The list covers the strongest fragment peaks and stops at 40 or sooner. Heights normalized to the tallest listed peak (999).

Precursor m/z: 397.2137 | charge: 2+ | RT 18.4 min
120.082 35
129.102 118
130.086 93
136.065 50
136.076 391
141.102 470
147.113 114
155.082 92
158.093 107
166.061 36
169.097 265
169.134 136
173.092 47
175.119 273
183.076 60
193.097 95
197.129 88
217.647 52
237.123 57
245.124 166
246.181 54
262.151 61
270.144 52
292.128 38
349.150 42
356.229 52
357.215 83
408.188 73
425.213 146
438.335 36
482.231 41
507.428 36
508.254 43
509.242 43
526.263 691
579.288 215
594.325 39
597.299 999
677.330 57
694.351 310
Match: VPATYSR
Match probability: 99%
Calculated mass: 792.4130 Da
Precursor error: -0.2 ppm
Cleavages seen: 6 of 6
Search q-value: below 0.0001
Protein's organism: Proteus mirabilis
Peaks accounted for: [(136.076, "imm Y"), (141.102, "PA-CO internal"), (155.082, "AT-H2O internal"), (158.093, "y1-NH3"), (169.097, "PA internal"), (169.134, "a2"), (173.092, "AT internal"), (175.119, "y1"), (197.129, "b2"), (245.124, "y2-NH3"), (262.151, "y2"), (270.144, "PAT internal"), (408.188, "y3-NH3"), (425.213, "y3"), (508.254, "y4-H2O"), (526.263, "y4"), (579.288, "y5-H2O"), (597.299, "y5"), (677.330, "y6-NH3"), (694.351, "y6")]

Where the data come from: Species listed for the study: Candida albicans and Proteus mirabilis HI4320. Recorded for this sample: strain: HI4320; medium: KBM cell culture medium; treatment: none (unconditioned medium); time: 5 h. Protease used: trypsin. Instrument | Q Exactive HF.